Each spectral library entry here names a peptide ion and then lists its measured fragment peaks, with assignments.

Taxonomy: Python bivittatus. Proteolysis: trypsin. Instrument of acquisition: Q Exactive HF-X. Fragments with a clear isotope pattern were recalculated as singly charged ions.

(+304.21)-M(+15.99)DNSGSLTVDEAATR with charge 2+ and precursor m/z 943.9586
Mz 175.119 Int 5 "y1"
Mz 230.170 Int 3
Mz 233.180 Int 2
Mz 259.140 Int 2 "y2-17"
Mz 276.216 Int 2
Mz 305.214 Int 2 "intact tag"
Mz 388.251 Int 2
Mz 418.241 Int 6 "y4"
Mz 449.268 Int 2
Mz 452.250 Int 2 "b1"
Mz 503.279 Int 5 "b2-64"
Mz 547.284 Int 16 "y5"
Mz 567.277 Int 2 "b2"
Mz 617.321 Int 1 "b3-64"
Mz 662.310 Int 2 "y6"
Mz 704.352 Int 1 "b4-64"
Mz 761.378 Int 2 "y7"
Mz 862.426 Int 2 "y8"
Mz 934.953 Int 2 "parent-18^2"
Mz 961.490 Int 1 "b7-64"
Mz 975.510 Int 1 "y9"
Mz 1025.488 Int 1 "b7"
Mz 1062.540 Int 3 "y10"
Mz 1119.563 Int 4 "y11"
Mz 1206.595 Int 3 "y12"
Mz 1260.605 Int 4
Mz 1276.633 Int 5 "b10-64"
Mz 1303.612 Int 2 "y13-17"
Mz 1320.639 Int 11 "y13"
Mz 1340.635 Int 1 "b10"
Mz 1405.676 Int 2 "b11-64"
Mz 1435.667 Int 4 "y14"
Mz 1518.699 Int 1
Mz 1590.737 Int 2
Mz 1593.749 Int 2 "b13-18"
Mz 1644.750 Int 5
Mz 1649.766 Int 4
Mz 1661.773 Int 26
Mz 1665.785 Int 23
Mz 1690.767 Int 2
Mz 1695.781 Int 1 "b14-17"
Mz 1707.882 Int 2
Mz 1711.765 Int 1
Mz 1726.772 Int 6
Mz 1729.779 Int 1
Mz 1730.784 Int 4
Mz 1750.879 Int 2
Mz 1778.881 Int 3
Mz 1804.891 Int 8
Mz 1822.908 Int 100
Mz 1871.883 Int 3
Mz 1886.909 Int 31 "parent"
Mz 1887.060 Int 9
Confidence: 0.99

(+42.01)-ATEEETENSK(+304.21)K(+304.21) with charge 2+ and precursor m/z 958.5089
Mz 110.072 Int 1
Mz 175.119 Int 1
Mz 179.170 Int 1
Mz 197.092 Int 2 "b2-18"
Mz 213.087 Int 2
Mz 215.103 Int 4 "b2"
Mz 230.170 Int 8
Mz 231.098 Int 2
Mz 232.177 Int 2
Mz 233.180 Int 4
Mz 259.092 Int 4
Mz 305.214 Int 6 "intact tag"
Mz 323.225 Int 2
Mz 326.135 Int 7 "b3-18"
Mz 342.130 Int 1 "int. TEE-18"
Mz 344.145 Int 6 "b3"
Mz 360.140 Int 4 "int. TEE"
Mz 388.288 Int 4
Mz 451.320 Int 13 "y1"
Mz 455.178 Int 1 "b4-18"
Mz 473.188 Int 6 "b4"
Mz 489.184 Int 1 "int. TEEE"
Mz 541.346 Int 1
Mz 602.230 Int 2 "b5"
Mz 685.268 Int 2 "b6-18"
Mz 723.488 Int 4
Mz 800.405 Int 1
Mz 810.519 Int 3
Mz 814.311 Int 1 "b7-18"
Mz 815.536 Int 1
Mz 883.622 Int 6 "y2"
Mz 895.513 Int 5
Mz 924.563 Int 1
Mz 925.564 Int 4
Mz 929.577 Int 2
Mz 950.005 Int 9
Mz 970.653 Int 9 "y3"
Mz 1033.394 Int 1 "b9"
Mz 1057.620 Int 1
Mz 1067.672 Int 1 "y4-17"
Mz 1084.697 Int 15 "y4"
Mz 1154.653 Int 2
Mz 1160.669 Int 2
Mz 1213.740 Int 9 "y5"
Mz 1283.695 Int 1
Mz 1286.704 Int 2
Mz 1314.786 Int 16 "y6"
Mz 1383.734 Int 3
Mz 1443.829 Int 11 "y7"
Mz 1448.689 Int 3
Mz 1466.700 Int 6
Mz 1483.709 Int 2
Mz 1520.793 Int 2
Mz 1555.862 Int 2
Mz 1572.876 Int 2 "y8"
Mz 1573.876 Int 6
Mz 1596.749 Int 1
Mz 1612.807 Int 4
Mz 1643.826 Int 3
Mz 1648.842 Int 1
Mz 1661.833 Int 3
Mz 1665.836 Int 1
Mz 1669.828 Int 1
Mz 1684.839 Int 4
Mz 1687.848 Int 4
Mz 1701.915 Int 3 "y9"
Mz 1711.845 Int 1
Mz 1738.859 Int 14
Mz 1742.873 Int 10
Mz 1755.876 Int 43
Mz 1759.888 Int 52
Mz 1785.873 Int 2
Mz 1785.948 Int 1 "y10-17"
Mz 1802.961 Int 7 "y10"
Mz 1819.957 Int 8
Mz 1821.104 Int 3
Mz 1871.988 Int 2
Mz 1880.980 Int 3
Mz 1899.990 Int 11
Mz 1917.012 Int 100
Confidence: 0.99

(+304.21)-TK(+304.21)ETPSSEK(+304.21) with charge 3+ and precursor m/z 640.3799
Mz 110.072 Int 2
Mz 175.119 Int 5
Mz 179.170 Int 2
Mz 230.170 Int 13
Mz 232.177 Int 2
Mz 233.180 Int 7
Mz 305.214 Int 6 "intact tag"
Mz 323.225 Int 2
Mz 388.287 Int 3
Mz 406.263 Int 3 "b1"
Mz 419.786 Int 2 "b2^2"
Mz 420.241 Int 1
Mz 426.243 Int 1 "y5^2"
Mz 451.320 Int 9 "y1"
Mz 470.310 Int 2
Mz 521.289 Int 2
Mz 562.352 Int 1 "y2-18"
Mz 580.363 Int 3 "y2"
Mz 626.874 Int 2 "b6^2"
Mz 629.303 Int 2
Mz 650.332 Int 2
Mz 667.395 Int 5 "y3"
Mz 690.342 Int 2
Mz 754.427 Int 3 "y4"
Mz 757.437 Int 2 "y8^2"
Mz 798.959 Int 1
Mz 811.486 Int 1
Mz 812.489 Int 3
Mz 836.474 Int 1
Mz 851.479 Int 23 "y5"
Mz 857.987 Int 2
Mz 860.396 Int 3
Mz 865.484 Int 1
Mz 907.518 Int 1
Mz 908.514 Int 3
Mz 911.528 Int 1
Mz 912.533 Int 2
Mz 913.537 Int 4
Mz 952.528 Int 6 "y6"
Mz 967.606 Int 14 "b3"
Mz 1024.629 Int 3
Mz 1040.659 Int 5 "a4"
Mz 1050.641 Int 1 "b4-18"
Mz 1068.653 Int 18 "b4"
Mz 1081.570 Int 4 "y7"
Mz 1118.491 Int 6
Mz 1123.509 Int 20
Mz 1279.630 Int 30
Mz 1308.672 Int 1
Mz 1313.695 Int 1
Mz 1453.775 Int 3
Mz 1458.797 Int 4
Mz 1468.811 Int 5 "b8"
Mz 1486.821 Int 3
Mz 1525.807 Int 2
Mz 1532.835 Int 5
Mz 1578.838 Int 3
Mz 1586.850 Int 3
Mz 1589.868 Int 4
Mz 1596.854 Int 11
Mz 1597.855 Int 14
Mz 1600.854 Int 6
Mz 1602.879 Int 2
Mz 1604.874 Int 12
Mz 1606.883 Int 10
Mz 1608.891 Int 28
Mz 1614.919 Int 7
Mz 1635.880 Int 2
Mz 1686.949 Int 3
Mz 1689.961 Int 7
Mz 1718.982 Int 3
Mz 1739.973 Int 6
Mz 1744.992 Int 11
Mz 1757.987 Int 55
Mz 1763.004 Int 100
Mz 1788.992 Int 3
Mz 1875.096 Int 3
Mz 1901.117 Int 6
Mz 1919.124 Int 86 "parent"
Confidence: 0.99